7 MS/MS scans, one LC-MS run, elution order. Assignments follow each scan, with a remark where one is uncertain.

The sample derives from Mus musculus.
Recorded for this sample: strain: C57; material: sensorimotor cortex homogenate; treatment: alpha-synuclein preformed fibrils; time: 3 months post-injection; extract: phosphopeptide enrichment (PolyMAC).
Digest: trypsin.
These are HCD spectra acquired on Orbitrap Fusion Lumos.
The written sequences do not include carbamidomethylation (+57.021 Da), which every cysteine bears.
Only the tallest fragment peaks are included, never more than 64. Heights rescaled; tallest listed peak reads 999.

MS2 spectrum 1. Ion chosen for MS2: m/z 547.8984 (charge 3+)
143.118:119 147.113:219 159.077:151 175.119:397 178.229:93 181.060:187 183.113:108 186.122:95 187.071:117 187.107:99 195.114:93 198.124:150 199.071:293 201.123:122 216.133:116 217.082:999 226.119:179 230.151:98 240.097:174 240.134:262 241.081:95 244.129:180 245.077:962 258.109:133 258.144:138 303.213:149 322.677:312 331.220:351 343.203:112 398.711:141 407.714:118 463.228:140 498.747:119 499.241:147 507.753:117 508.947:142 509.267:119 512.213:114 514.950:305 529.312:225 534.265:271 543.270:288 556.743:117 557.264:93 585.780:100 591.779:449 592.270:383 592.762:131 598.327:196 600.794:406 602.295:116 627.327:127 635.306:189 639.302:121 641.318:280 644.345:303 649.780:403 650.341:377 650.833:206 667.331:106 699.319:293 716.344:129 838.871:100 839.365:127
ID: DEVDAAES[+79.9663]TPTDRR, 0.50; DEVDAAEST[+79.9663]PTDRR, 0.45
The fragments leave the site open.
Protein match: Band 4.1-like protein 3 (Epb41l3, Q9WV92)
Assigned peaks for the leading candidate:
143.118 119 n/a
147.113 219 n/a
159.077 151 int. DA-CO
175.119 397 y1
178.229 93 n/a
181.060 187 n/a
183.113 108 n/a
186.122 95 n/a
187.071 117 int. DA
187.107 99 n/a
195.114 93 n/a
198.124 150 n/a
199.071 293 n/a
201.123 122 n/a
216.133 116 n/a
217.082 999 a2
226.119 179 n/a
230.151 98 n/a
240.097 174 n/a
240.134 262 n/a
241.081 95 n/a
244.129 180 n/a
245.077 962 b2
258.109 133 int. DAA
258.144 138 n/a
303.213 149 n/a
322.677 312 y5++
331.220 351 y2
343.203 112 n/a
398.711 141 n/a
407.714 118 y7-H3PO4++
463.228 140 n/a
498.747 119 n/a
499.241 147 n/a
507.753 117 y9-H3PO4++
508.947 142 n/a
509.267 119 n/a
512.213 114 y8-H2O++
514.950 305 n/a
529.312 225 n/a
534.265 271 n/a
543.270 288 y10-H3PO4++
556.743 117 y9++
557.264 93 n/a
585.780 100 n/a
591.779 449 n/a
592.270 383 y10++
592.762 131 n/a
598.327 196 n/a
600.794 406 y11-H3PO4++
602.295 116 n/a
627.327 127 y5-NH3
635.306 189 n/a
639.302 121 n/a
641.318 280 n/a
644.345 303 y5
649.780 403 y11++
650.341 377 n/a
650.833 206 n/a
667.331 106 n/a
699.319 293 y12++
716.344 129 n/a
838.871 100 n/a
839.365 127 n/a

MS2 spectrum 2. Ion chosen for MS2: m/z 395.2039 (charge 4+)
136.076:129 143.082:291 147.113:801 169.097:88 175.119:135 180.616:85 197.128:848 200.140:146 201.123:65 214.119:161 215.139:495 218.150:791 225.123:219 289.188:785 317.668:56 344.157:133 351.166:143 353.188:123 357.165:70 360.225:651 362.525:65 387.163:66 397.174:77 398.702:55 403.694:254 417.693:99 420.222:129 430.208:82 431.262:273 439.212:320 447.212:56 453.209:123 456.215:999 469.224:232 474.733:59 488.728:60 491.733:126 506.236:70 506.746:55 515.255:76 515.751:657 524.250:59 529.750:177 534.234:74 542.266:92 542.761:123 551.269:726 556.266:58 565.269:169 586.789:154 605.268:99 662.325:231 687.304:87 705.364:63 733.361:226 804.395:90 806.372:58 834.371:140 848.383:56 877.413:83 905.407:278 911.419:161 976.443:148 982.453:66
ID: EIGDKDRDFAAAAAK, 0.90
Formula: C67H108N20O24 | Precursor mass error: +1.2 ppm | Matched intensity: 49% | Residues whose order the peaks leave open: E1-A10
Assigned peaks:
136.076 129 n/a
143.082 291 int. AA
147.113 801 y1
169.097 88 n/a
175.119 135 n/a
180.616 85 y4++
197.128 848 n/a
200.140 146 y2-H2O
201.123 65 y2-NH3
214.119 161 int. AAA
215.139 495 a2
218.150 791 y2
225.123 219 b2-H2O
289.188 785 y3
317.668 56 n/a
344.157 133 n/a
351.166 143 n/a
353.188 123 n/a
357.165 70 n/a
360.225 651 y4
362.525 65 n/a
387.163 66 int. DRD
397.174 77 b4-H2O
398.702 55 b7-H2O++
403.694 254 n/a
417.693 99 n/a
420.222 129 n/a
430.208 82 n/a
431.262 273 y5
439.212 320 n/a
447.212 56 n/a
453.209 123 n/a
456.215 999 b8-H2O++
469.224 232 n/a
474.733 59 n/a
488.728 60 n/a
491.733 126 n/a
506.236 70 n/a
506.746 55 n/a
515.255 76 int. DKDR
515.751 657 n/a
524.250 59 n/a
529.750 177 b9-H2O++
534.234 74 int. DRDF
542.266 92 n/a
542.761 123 n/a
551.269 726 n/a
556.266 58 n/a
565.269 169 b10-H2O++
586.789 154 n/a
605.268 99 n/a
662.325 231 n/a
687.304 87 n/a
705.364 63 n/a
733.361 226 n/a
804.395 90 n/a
806.372 58 n/a
834.371 140 n/a
848.383 56 n/a
877.413 83 n/a
905.407 278 n/a
911.419 161 b8-H2O
976.443 148 n/a
982.453 66 n/a

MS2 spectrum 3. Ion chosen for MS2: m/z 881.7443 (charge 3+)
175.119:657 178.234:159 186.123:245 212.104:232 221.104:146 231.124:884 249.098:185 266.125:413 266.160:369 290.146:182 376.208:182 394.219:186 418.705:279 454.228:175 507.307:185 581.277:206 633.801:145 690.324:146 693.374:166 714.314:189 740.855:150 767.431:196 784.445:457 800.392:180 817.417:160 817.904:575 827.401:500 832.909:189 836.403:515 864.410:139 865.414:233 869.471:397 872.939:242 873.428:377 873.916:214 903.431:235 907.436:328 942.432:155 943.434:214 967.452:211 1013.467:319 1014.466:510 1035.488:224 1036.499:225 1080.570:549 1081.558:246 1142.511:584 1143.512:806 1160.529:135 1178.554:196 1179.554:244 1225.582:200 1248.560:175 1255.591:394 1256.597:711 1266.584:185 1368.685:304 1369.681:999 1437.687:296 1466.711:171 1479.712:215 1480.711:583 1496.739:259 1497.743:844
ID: REHANIDAQSGSQAPNPSTTIS[+79.9663]PGK, 0.70; REHANIDAQSGSQAPNPSTT[+79.9663]ISPGK, 0.10; REHANIDAQSGSQAPNPST[+79.9663]TISPGK, 0.10
The fragments leave the site open.
Protein match: NAD-dependent protein deacetylase sirtuin-2 (Sirt2, Q8VDQ8)
Assigned peaks for the leading candidate:
175.119 657 n/a
178.234 159 n/a
186.123 245 y2-H2O
212.104 232 n/a
221.104 146 n/a
231.124 884 n/a
249.098 185 n/a
266.125 413 n/a
266.160 369 n/a
290.146 182 n/a
376.208 182 n/a
394.219 186 n/a
418.705 279 b7++
454.228 175 b8++
507.307 185 n/a
581.277 206 y5
633.801 145 b12++
690.324 146 n/a
693.374 166 n/a
714.314 189 n/a
740.855 150 n/a
767.431 196 n/a
784.445 457 n/a
800.392 180 n/a
817.417 160 n/a
817.904 575 n/a
827.401 500 n/a
832.909 189 n/a
836.403 515 b7
864.410 139 n/a
865.414 233 n/a
869.471 397 y9-H3PO4
872.939 242 n/a
873.428 377 n/a
873.916 214 n/a
903.431 235 n/a
907.436 328 b8
942.432 155 n/a
943.434 214 n/a
967.452 211 y9
1013.467 319 n/a
1014.466 510 n/a
1035.488 224 b9
1036.499 225 b9 iso1
1080.570 549 y11-H3PO4
1081.558 246 n/a
1142.511 584 n/a
1143.512 806 n/a
1160.529 135 y11-H2O
1178.554 196 y11
1179.554 244 b11
1225.582 200 n/a
1248.560 175 b12-H2O
1255.591 394 n/a
1256.597 711 n/a
1266.584 185 b12
1368.685 304 n/a
1369.681 999 n/a
1437.687 296 n/a
1466.711 171 n/a
1479.712 215 n/a
1480.711 583 n/a
1496.739 259 n/a
1497.743 844 n/a

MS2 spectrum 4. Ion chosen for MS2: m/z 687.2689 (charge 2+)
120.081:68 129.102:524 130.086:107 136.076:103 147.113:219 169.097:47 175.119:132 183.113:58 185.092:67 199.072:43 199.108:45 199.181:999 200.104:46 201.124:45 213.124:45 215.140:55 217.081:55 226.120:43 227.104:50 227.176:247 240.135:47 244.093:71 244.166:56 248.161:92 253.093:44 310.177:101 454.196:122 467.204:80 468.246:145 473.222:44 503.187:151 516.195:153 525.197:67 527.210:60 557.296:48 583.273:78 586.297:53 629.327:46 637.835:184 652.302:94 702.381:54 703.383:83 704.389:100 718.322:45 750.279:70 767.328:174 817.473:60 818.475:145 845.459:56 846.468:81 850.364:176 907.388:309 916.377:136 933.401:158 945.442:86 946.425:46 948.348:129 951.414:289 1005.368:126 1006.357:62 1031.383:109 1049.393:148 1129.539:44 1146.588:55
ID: LITT[+79.9663]DS[+79.9663]DGTYK, 0.85; LIT[+79.9663]TDS[+79.9663]DGTYK, 0.15
The fragments leave the site open.
Formula: C52H86N12O27P2 | Precursor mass error: +2.3 ppm | Matched intensity: 40% | Residues whose order the peaks leave open: T3-D5, G8-T9
Assigned peaks for the leading candidate:
120.081 68 n/a
129.102 524 y1-H2O
130.086 107 y1-NH3
136.076 103 immonium Y
147.113 219 y1
169.097 47 n/a
175.119 132 n/a
183.113 58 n/a
185.092 67 n/a
199.072 43 n/a
199.108 45 n/a
199.181 999 a2
200.104 46 n/a
201.124 45 n/a
213.124 45 n/a
215.140 55 n/a
217.081 55 n/a
226.120 43 n/a
227.104 50 n/a
227.176 247 b2
240.135 47 n/a
244.093 71 n/a
244.166 56 n/a
248.161 92 n/a
253.093 44 n/a
310.177 101 y2
454.196 122 n/a
467.204 80 n/a
468.246 145 y4
473.222 44 n/a
503.187 151 n/a
516.195 153 n/a
525.197 67 y9-H3PO4++
527.210 60 n/a
557.296 48 n/a
583.273 78 y5
586.297 53 n/a
629.327 46 n/a
637.835 184 n/a
652.302 94 n/a
702.381 54 n/a
703.383 83 n/a
704.389 100 n/a
718.322 45 n/a
750.279 70 y6
767.328 174 y7-H3PO4
817.473 60 n/a
818.475 145 n/a
845.459 56 n/a
846.468 81 n/a
850.364 176 n/a
907.388 309 n/a
916.377 136 n/a
933.401 158 n/a
945.442 86 n/a
946.425 46 n/a
948.348 129 n/a
951.414 289 n/a
1005.368 126 n/a
1006.357 62 n/a
1031.383 109 n/a
1049.393 148 y9-H3PO4
1129.539 44 n/a
1146.588 55 n/a

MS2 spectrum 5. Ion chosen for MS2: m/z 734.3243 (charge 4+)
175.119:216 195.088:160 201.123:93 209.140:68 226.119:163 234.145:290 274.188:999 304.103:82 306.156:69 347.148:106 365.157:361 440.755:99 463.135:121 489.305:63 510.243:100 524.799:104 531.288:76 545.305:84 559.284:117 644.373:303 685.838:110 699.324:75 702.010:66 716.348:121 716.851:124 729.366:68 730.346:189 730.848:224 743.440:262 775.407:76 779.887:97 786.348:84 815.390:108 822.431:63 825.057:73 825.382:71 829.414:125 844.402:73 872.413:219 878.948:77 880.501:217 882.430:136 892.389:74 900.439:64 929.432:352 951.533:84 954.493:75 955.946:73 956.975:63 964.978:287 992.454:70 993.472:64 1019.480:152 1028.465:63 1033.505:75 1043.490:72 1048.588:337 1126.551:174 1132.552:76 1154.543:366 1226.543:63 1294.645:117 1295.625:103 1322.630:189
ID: HGS[+79.9663]TPPGDNKDVEDSSVIHYDDAAISK, 0.45; HGST[+79.9663]PPGDNKDVEDSSVIHYDDAAISK, 0.45
The fragments leave the site open.
Protein match: Chromodomain-helicase-DNA-binding protein 5 (Chd5, A2A8L1)
Assigned peaks for the leading candidate:
175.119 216 n/a
195.088 160 b2
201.123 93 y4-NH3++
209.140 68 n/a
226.119 163 n/a
234.145 290 y2
274.188 999 n/a
304.103 82 n/a
306.156 69 n/a
347.148 106 n/a
365.157 361 b4-H3PO4
440.755 99 n/a
463.135 121 b4
489.305 63 y5
510.243 100 y9++
524.799 104 n/a
531.288 76 n/a
545.305 84 n/a
559.284 117 n/a
644.373 303 n/a
685.838 110 n/a
699.324 75 n/a
702.010 66 n/a
716.348 121 n/a
716.851 124 n/a
729.366 68 n/a
730.346 189 n/a
730.848 224 n/a
743.440 262 n/a
775.407 76 n/a
779.887 97 n/a
786.348 84 n/a
815.390 108 n/a
822.431 63 n/a
825.057 73 n/a
825.382 71 y15++
829.414 125 n/a
844.402 73 n/a
872.413 219 n/a
878.948 77 n/a
880.501 217 n/a
882.430 136 y8
892.389 74 n/a
900.439 64 n/a
929.432 352 n/a
951.533 84 n/a
954.493 75 n/a
955.946 73 n/a
956.975 63 n/a
964.978 287 n/a
992.454 70 n/a
993.472 64 n/a
1019.480 152 y9
1028.465 63 n/a
1033.505 75 n/a
1043.490 72 n/a
1048.588 337 n/a
1126.551 174 n/a
1132.552 76 y10
1154.543 366 n/a
1226.543 63 n/a
1294.645 117 n/a
1295.625 103 n/a
1322.630 189 n/a

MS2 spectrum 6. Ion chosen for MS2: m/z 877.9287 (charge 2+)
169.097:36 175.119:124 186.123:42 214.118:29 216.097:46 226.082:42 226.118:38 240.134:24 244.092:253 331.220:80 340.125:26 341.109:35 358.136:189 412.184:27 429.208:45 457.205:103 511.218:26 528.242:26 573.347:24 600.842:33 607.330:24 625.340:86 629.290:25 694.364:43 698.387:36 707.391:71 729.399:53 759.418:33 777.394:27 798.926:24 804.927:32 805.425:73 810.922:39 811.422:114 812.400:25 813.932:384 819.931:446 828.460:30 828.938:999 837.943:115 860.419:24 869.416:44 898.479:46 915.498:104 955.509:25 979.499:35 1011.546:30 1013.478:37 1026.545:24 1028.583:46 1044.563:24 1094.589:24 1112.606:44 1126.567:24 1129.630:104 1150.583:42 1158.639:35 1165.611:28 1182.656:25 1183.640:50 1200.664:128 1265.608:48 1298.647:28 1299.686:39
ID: NENVATLSVSS[+79.9663]LERR, 0.55; NENVATLSVS[+79.9663]SLERR, 0.40
The fragments leave the site open.
Protein match: Adhesion G protein-coupled receptor B1 (Adgrb1, Q3UHD1)
Assigned peaks for the leading candidate:
169.097 36 n/a
175.119 124 y1
186.123 42 int. NV-CO
214.118 29 int. NV
216.097 46 a2
226.082 42 b2-H2O
226.118 38 n/a
240.134 24 n/a
244.092 253 b2
331.220 80 y2
340.125 26 b3-H2O
341.109 35 b3-NH3
358.136 189 b3
412.184 27 n/a
429.208 45 a4
457.205 103 b4
511.218 26 b5-NH3
528.242 26 b5
573.347 24 y4
600.842 33 y11-H3PO4++
607.330 24 n/a
625.340 86 n/a
629.290 25 b6
694.364 43 n/a
698.387 36 n/a
707.391 71 y13-H3PO4++
729.399 53 y6-H3PO4
759.418 33 n/a
777.394 27 n/a
798.926 24 n/a
804.927 32 n/a
805.425 73 n/a
810.922 39 n/a
811.422 114 n/a
812.400 25 n/a
813.932 384 n/a
819.931 446 n/a
828.460 30 n/a
828.938 999 precursor-H3PO4++
837.943 115 n/a
860.419 24 n/a
869.416 44 precursor-NH3++
898.479 46 n/a
915.498 104 y8-H3PO4
955.509 25 n/a
979.499 35 n/a
1011.546 30 n/a
1013.478 37 y8
1026.545 24 n/a
1028.583 46 y9-H3PO4
1044.563 24 n/a
1094.589 24 n/a
1112.606 44 n/a
1126.567 24 y9
1129.630 104 y10-H3PO4
1150.583 42 n/a
1158.639 35 n/a
1165.611 28 n/a
1182.656 25 n/a
1183.640 50 n/a
1200.664 128 y11-H3PO4
1265.608 48 n/a
1298.647 28 y11
1299.686 39 n/a

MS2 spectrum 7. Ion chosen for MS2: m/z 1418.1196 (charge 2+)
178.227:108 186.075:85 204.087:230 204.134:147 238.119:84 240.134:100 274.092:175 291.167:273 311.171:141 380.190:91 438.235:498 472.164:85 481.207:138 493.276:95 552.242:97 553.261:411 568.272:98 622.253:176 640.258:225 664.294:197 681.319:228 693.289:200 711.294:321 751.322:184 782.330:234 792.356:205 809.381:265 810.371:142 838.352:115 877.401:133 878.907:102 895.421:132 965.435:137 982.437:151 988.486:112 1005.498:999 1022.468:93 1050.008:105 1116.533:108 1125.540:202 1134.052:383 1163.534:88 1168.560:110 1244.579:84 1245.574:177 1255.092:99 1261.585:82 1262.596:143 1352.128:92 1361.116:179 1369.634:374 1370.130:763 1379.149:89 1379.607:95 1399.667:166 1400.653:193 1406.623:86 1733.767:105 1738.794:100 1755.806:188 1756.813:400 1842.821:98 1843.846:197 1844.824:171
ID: TEGDS[+79.9663]PAAALSPQMHQEPVQQDFSGK, 0.50; T[+79.9663]EGDSPAAALSPQMHQEPVQQDFSGK, 0.40; TEGDSPAAALS[+79.9663]PQMHQEPVQQDFSGK, 0.05
The fragments leave the site open.
Protein match: Ankyrin-2 (Ank2, Q8C8R3)
Assigned peaks for the leading candidate:
178.227 108 n/a
186.075 85 n/a
204.087 230 n/a
204.134 147 y2
238.119 84 n/a
240.134 100 int. PAA
274.092 175 n/a
291.167 273 y3
311.171 141 int. PAAA
380.190 91 n/a
438.235 498 y4
472.164 85 b5-H3PO4
481.207 138 n/a
493.276 95 n/a
552.242 97 n/a
553.261 411 y5
568.272 98 int. PVQQD
622.253 176 n/a
640.258 225 b7-H3PO4
664.294 197 y6-NH3
681.319 228 y6
693.289 200 n/a
711.294 321 b8-H3PO4
751.322 184 int. PQMHQE
782.330 234 b9-H3PO4
792.356 205 y7-NH3
809.381 265 y7
810.371 142 n/a
838.352 115 n/a
877.401 133 n/a
878.907 102 n/a
895.421 132 b10-H3PO4
965.435 137 n/a
982.437 151 b11-H3PO4
988.486 112 y9-NH3
1005.498 999 y9
1022.468 93 n/a
1050.008 105 n/a
1116.533 108 y10-H2O
1125.540 202 n/a
1134.052 383 n/a
1163.534 88 n/a
1168.560 110 n/a
1244.579 84 y11-H2O
1245.574 177 y11-NH3
1255.092 99 n/a
1261.585 82 n/a
1262.596 143 y11
1352.128 92 n/a
1361.116 179 n/a
1369.634 374 n/a
1370.130 763 n/a
1379.149 89 n/a
1379.607 95 n/a
1399.667 166 y12
1400.653 193 n/a
1406.623 86 n/a
1733.767 105 n/a
1738.794 100 y15-NH3
1755.806 188 y15
1756.813 400 n/a
1842.821 98 y16
1843.846 197 n/a
1844.824 171 n/a